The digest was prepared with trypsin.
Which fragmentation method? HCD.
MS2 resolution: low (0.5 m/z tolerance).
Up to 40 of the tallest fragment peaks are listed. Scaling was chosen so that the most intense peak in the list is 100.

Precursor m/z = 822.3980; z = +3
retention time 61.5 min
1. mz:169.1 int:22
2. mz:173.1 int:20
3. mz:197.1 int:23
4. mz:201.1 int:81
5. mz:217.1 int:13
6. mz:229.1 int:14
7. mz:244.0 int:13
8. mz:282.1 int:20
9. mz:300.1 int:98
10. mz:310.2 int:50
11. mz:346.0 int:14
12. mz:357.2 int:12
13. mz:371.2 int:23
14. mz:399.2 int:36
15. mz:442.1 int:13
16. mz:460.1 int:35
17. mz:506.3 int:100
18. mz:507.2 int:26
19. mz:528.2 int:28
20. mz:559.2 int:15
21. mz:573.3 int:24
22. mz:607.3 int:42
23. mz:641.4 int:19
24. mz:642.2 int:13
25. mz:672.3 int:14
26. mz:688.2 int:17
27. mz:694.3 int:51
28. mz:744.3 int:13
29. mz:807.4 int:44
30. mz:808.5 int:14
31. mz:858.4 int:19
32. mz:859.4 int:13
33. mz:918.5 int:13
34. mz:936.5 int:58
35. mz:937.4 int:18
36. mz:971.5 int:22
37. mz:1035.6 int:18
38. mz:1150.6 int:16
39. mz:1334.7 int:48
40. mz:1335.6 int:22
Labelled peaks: y2 (310.2), y4 (506.3), y5 (607.3), y6 (694.3), y7 (807.4), y8 (936.5), y9 (1035.6), y10 (1150.6), y12 (1334.7), b2 (201.1), b3 (300.1), b4 (399.2), b7 (744.3), b8 (858.4), b9 (971.5), y8-H2O (918.5), b3-H2O (282.1), a2 (173.1), a4 (371.2), y4 13C (507.2), y7 13C (808.5), b8 13C (859.4), y8 13C (937.4), y12 13C (1335.6)
Proposed peptide: AEVVSEENIC[+57.0215]PSDVEISTPVYK
How sure: 99%
Competing matches: none
Chemical formula: C106H169N25O40S
Calculated monoisotopic mass: 2464.1679 Da
Error: +1.7 ppm
Bond coverage: 15 of 21
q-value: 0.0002
Neutral mass: 2464.172 Da